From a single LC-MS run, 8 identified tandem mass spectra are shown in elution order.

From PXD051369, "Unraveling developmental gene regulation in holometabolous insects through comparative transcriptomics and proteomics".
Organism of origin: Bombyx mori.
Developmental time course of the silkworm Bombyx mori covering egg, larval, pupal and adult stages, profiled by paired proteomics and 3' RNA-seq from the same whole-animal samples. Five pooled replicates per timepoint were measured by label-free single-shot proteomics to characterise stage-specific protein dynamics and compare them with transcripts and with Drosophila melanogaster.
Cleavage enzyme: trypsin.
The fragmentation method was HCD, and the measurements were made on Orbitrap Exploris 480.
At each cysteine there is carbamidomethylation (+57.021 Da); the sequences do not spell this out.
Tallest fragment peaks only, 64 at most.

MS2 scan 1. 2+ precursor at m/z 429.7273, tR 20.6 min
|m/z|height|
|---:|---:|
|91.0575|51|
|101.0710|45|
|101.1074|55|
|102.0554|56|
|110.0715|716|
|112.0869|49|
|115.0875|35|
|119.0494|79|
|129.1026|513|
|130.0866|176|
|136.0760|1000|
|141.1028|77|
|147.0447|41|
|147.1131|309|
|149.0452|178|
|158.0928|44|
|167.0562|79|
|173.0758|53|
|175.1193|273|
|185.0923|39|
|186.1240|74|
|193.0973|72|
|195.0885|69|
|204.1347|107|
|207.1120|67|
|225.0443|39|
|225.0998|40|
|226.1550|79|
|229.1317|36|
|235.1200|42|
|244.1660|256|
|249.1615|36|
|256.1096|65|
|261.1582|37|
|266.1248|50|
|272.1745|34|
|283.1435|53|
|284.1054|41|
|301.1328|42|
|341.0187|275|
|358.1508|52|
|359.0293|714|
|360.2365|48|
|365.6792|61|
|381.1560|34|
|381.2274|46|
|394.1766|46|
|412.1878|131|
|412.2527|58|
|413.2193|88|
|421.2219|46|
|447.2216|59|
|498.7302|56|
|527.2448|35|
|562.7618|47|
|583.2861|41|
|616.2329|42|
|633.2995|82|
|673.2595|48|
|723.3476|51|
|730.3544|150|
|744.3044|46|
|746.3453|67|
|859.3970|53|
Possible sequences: {"KPWGEGGK": 0.99}
Identified fragments: {"y1-H2O": 129.1026, "y1": 147.1131, "y1-NH3": 130.0866, "y7": 730.3544, "y2": 204.1347, "y6": 633.2995, "b2": 226.1550, "y2-H2O": 186.1240, "y7^2+": 365.6792, "y5": 447.2216, "imm(E)": 102.0554, "a1": 101.1074, "y3": 261.1582}

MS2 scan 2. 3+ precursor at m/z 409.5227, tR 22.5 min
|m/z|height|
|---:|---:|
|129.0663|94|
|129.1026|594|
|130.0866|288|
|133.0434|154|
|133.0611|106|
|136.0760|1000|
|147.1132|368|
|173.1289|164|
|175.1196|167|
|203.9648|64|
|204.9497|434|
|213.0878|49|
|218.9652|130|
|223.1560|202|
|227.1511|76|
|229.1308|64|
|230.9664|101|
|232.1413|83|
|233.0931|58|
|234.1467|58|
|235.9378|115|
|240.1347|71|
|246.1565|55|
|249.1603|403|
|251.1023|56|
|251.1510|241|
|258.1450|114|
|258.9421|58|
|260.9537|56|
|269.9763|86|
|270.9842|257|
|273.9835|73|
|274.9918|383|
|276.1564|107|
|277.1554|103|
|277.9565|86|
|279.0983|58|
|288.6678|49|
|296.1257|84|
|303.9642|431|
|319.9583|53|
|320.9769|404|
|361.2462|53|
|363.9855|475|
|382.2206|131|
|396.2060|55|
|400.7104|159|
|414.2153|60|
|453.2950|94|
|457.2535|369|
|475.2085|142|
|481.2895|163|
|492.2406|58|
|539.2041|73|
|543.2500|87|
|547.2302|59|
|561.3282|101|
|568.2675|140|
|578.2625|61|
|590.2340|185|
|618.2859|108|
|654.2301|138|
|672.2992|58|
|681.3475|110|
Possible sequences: {"AGDSEKEEFSK": 0.90}
Identified fragments: {"y1-H2O": 129.1026, "y1": 147.1132, "y1-NH3": 130.0866, "b2": 129.0663, "y10^2+": 578.2625, "y8^2+": 492.2406, "y2": 234.1467}

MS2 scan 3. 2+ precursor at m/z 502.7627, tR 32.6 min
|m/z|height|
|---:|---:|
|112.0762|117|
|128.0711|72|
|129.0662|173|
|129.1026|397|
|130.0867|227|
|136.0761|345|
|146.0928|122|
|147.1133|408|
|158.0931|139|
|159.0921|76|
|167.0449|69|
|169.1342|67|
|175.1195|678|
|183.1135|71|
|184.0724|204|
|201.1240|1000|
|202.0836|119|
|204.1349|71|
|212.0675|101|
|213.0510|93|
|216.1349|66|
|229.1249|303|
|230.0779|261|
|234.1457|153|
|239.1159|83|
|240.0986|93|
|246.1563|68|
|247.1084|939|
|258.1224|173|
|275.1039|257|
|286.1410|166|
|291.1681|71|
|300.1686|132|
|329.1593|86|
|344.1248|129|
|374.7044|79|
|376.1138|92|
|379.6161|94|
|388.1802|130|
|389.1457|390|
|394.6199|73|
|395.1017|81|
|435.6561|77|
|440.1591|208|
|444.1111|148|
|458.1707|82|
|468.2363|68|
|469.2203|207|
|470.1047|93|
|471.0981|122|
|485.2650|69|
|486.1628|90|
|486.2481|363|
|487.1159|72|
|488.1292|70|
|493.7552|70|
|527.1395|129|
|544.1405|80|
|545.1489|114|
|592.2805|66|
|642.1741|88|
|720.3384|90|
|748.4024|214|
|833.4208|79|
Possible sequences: {"QQPYNNLK": 0.85}
Identified fragments: {"y1": 147.1133, "y1-H2O": 129.1026, "imm(Y)": 136.0761, "y1-NH3": 130.0867, "y6": 748.4024, "b2-NH3": 240.0986, "b2-H2O": 239.1159, "y6^2+": 374.7044, "parent-H2O^2+": 493.7552}

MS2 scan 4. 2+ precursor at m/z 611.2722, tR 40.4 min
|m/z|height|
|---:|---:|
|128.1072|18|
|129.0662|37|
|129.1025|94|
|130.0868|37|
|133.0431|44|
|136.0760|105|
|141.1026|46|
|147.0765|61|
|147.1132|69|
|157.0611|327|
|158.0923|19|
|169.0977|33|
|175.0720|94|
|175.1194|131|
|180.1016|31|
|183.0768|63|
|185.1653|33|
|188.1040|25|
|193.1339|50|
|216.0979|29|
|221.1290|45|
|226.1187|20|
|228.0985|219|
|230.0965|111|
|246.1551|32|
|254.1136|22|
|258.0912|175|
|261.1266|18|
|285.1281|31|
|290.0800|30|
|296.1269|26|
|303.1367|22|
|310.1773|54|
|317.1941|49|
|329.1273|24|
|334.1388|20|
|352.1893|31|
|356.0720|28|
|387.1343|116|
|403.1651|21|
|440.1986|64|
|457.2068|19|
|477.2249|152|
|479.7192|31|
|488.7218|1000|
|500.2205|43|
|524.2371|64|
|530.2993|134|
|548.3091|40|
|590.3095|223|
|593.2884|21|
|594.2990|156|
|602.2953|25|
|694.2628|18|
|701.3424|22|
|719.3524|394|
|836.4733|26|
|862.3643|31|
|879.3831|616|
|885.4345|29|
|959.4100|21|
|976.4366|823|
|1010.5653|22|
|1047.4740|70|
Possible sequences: {"SSAPCELCAAR": 0.99}
Identified fragments: {"y8^2+": 488.7218, "y8": 976.4366, "y7": 879.3831, "y6": 719.3524, "b2-H2O": 157.0611, "y5": 590.3095, "b3-H2O": 228.0985, "int. PC": 258.0912, "y4": 477.2249, "y1": 175.1194, "int. PCE": 387.1343, "int. PC-CO": 230.0965, "b2": 175.0720, "y9": 1047.4740, "y7^2+": 440.1986, "y9^2+": 524.2371, "a2": 147.0765, "y3": 317.1941, "int. AP-CO": 141.1026, "imm(C(cam))": 133.0431, "int. PCEL": 500.2205, "int. AP": 169.0977, "y2": 246.1551, "y7-NH3": 862.3643, "y8-H2O^2+": 479.7192, "int. CE": 290.0800, "int. APC": 329.1273, "y6-H2O": 701.3424, "int. CEL": 403.1651, "y8-NH3": 959.4100, "y1-NH3": 158.0923}

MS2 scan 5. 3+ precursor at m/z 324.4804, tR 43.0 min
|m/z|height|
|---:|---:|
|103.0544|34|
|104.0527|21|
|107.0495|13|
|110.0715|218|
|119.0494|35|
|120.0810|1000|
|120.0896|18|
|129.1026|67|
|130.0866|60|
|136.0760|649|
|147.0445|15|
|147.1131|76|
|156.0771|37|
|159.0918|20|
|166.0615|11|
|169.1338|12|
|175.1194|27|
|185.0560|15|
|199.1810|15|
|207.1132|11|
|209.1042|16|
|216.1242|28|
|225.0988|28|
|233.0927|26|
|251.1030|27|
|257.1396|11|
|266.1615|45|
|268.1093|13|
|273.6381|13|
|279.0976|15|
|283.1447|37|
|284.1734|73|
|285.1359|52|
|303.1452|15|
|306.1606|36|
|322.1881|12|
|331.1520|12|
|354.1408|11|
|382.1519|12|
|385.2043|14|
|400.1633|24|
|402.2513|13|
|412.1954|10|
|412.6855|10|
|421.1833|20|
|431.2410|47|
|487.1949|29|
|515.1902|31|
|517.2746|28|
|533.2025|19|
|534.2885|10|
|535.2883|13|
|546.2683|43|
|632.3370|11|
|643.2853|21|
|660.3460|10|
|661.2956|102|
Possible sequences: {"FYDDFHK": 0.99}
Identified fragments: {"imm(F)": 120.0810, "imm(Y)": 136.0760, "imm(H)": 110.0715, "y5": 661.2956, "y1": 147.1131, "y2": 284.1734, "y1-H2O": 129.1026, "y1-NH3": 130.0866, "int. FH": 285.1359, "y3": 431.2410, "y2-H2O": 266.1615, "y4": 546.2683, "a2": 283.1447, "int. DDFH": 515.1902, "y3^2+": 216.1242, "int. YD-CO": 251.1030, "int. DFH": 400.1633, "y5-H2O": 643.2853, "int. YD": 279.0976, "y4^2+": 273.6381, "y5^2+": 331.1520, "int. FH-CO": 257.1396, "y6^2+": 412.6855}

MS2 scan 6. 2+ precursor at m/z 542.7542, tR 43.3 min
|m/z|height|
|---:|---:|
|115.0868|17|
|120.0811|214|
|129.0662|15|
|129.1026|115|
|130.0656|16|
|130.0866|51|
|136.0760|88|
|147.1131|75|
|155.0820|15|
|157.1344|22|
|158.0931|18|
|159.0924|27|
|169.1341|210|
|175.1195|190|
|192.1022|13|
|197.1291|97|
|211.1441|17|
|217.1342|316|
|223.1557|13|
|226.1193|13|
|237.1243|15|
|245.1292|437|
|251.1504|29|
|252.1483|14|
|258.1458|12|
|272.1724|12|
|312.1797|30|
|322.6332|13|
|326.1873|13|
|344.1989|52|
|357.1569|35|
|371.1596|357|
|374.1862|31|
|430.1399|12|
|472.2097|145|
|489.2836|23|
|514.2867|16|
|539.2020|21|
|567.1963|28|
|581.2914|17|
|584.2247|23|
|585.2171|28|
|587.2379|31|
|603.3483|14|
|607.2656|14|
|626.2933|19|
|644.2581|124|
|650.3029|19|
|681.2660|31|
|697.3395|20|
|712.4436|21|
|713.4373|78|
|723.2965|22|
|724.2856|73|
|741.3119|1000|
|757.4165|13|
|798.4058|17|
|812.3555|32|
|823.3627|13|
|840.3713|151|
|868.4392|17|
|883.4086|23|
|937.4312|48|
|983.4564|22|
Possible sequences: {"FPVPGDCHR": 0.99}
Identified fragments: {"y6": 741.3119, "b2": 245.1292, "y6^2+": 371.1596, "a2": 217.1342, "imm(F)": 120.0811, "int. PV-CO": 169.1341, "y1": 175.1195, "y3": 472.2097, "y5": 644.2581, "int. PV": 197.1291, "y6-NH3": 724.2856, "b3": 344.1989, "y8": 937.4312, "y4": 587.2379, "y2": 312.1797, "int. PGDCH": 567.1963, "y6-H2O": 723.2965, "y1-NH3": 158.0931, "int. PG": 155.0820, "b3-H2O": 326.1873, "y5^2+": 322.6332, "int. PGDC": 430.1399}

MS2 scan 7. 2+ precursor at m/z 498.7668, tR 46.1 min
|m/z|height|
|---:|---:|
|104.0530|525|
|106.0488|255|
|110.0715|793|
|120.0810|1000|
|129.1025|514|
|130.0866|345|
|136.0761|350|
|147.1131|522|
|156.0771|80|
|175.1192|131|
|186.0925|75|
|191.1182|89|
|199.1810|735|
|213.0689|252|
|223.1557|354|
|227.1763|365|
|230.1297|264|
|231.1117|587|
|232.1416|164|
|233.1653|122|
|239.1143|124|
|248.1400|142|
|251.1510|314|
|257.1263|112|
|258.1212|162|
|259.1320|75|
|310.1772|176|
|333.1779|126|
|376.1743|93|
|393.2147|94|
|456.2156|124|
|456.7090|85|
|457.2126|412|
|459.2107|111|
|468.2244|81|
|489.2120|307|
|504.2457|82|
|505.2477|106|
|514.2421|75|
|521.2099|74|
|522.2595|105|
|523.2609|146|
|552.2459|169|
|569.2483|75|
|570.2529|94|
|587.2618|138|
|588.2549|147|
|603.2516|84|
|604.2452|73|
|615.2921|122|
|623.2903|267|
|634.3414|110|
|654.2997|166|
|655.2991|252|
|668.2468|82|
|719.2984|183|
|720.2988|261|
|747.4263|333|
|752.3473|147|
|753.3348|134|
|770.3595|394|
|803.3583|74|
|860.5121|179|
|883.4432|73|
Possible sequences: {"ILFAGTHTH": 0.99}
Identified fragments: {"imm(F)": 120.0810, "imm(H)": 110.0715, "a2": 199.1810, "y7": 770.3595, "b2": 227.1763, "y6": 623.2903, "y7-H2O": 752.3473, "y2-H2O": 239.1143, "y2": 257.1263, "y3-H2O": 376.1743, "y1": 156.0771, "y8": 883.4432}
Further peaks fit a co-eluting peptide: HLLSTLGEK, 2+, precursor 499.29. Ions: y1 147.1131, b2 251.1510, y3 333.1779, y6 634.3414, y7 747.4263, y8 860.5121

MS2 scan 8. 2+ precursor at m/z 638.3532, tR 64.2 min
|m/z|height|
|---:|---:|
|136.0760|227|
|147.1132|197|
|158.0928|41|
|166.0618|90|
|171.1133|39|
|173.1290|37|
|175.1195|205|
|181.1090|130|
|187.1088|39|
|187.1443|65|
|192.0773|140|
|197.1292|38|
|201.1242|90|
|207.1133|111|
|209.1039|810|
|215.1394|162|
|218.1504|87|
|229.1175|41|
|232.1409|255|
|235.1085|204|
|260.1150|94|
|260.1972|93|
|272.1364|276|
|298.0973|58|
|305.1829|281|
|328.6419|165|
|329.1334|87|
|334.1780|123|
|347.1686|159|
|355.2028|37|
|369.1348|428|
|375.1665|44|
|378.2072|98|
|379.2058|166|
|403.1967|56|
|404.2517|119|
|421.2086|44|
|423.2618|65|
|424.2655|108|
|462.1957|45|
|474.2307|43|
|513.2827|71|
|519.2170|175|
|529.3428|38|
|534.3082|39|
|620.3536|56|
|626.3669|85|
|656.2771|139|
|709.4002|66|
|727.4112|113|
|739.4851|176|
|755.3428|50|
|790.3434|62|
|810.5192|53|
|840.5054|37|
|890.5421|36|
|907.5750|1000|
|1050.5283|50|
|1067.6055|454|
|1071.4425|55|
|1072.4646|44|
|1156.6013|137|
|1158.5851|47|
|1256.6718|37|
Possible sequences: {"AHCPAPIGLALR": 0.99}
Identified fragments: {"y9": 907.5750, "b2": 209.1039, "y10": 1067.6055, "b3": 369.1348, "y1": 175.1195, "y7": 739.4851, "b5-H2O": 519.2170, "a2": 181.1090, "int. HC": 298.0973, "y8": 810.5192, "y1-NH3": 158.0928, "int. IG": 171.1133, "y10^2+": 534.3082, "y5": 529.3428, "y9-NH3": 890.5421}